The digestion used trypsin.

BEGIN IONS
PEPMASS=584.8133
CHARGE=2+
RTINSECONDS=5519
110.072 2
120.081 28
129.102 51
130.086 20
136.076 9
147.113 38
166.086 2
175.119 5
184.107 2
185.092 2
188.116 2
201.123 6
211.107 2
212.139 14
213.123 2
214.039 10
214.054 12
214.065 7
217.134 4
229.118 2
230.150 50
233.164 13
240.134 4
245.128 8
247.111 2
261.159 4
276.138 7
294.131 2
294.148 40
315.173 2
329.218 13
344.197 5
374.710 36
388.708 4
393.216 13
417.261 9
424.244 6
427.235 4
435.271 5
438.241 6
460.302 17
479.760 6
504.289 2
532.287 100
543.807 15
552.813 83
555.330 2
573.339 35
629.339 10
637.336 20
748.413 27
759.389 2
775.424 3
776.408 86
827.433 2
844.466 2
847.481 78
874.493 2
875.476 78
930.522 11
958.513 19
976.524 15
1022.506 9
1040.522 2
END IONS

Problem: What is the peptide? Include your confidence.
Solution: FLRDPFVM[+15.9949]K (almost certain, 99%)

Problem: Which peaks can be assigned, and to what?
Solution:
| m/z | ion |
|---|---|
| 532.287 | b4 |
| 776.408 | b6 |
| 552.813 | precursor-CH4SO²⁺ |
| 875.476 | b7 |
| 847.481 | a7 |
| 129.102 | y1-H2O |
| 230.150 | y2-CH4SO |
| 294.148 | y2 |
| 147.113 | y1 |
| 573.339 | y5-CH4SO |
| 120.081 | imm(F) |
| 748.413 | a6 |
| 130.086 | y1-NH3 |
| 637.336 | y5 |
| 958.513 | b8-CH4SO |
| 329.218 | y3-CH4SO |
| 393.216 | y3 |
| 233.164 | a2 |
| 629.339 | b5 |
| 417.261 | b3 |
| 1022.506 | b8 |
| 245.128 | int(PF) |
| 276.138 | y2-H2O |
| 438.241 | b7²⁺ |
| 344.197 | int(PFV) |
| 261.159 | b2 |
| 388.708 | b6²⁺ |
| 217.134 | int(PF-CO) |
| 844.466 | y7-CH4SO |
| 315.173 | b5²⁺ |
| 247.111 | int(VM[+15.9949]) |
| 759.389 | b6-NH3 |
| 504.289 | a4 |

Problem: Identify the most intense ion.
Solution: At m/z 532.287: b4, corresponding to the first 4 residues (FLRD), charge 1+.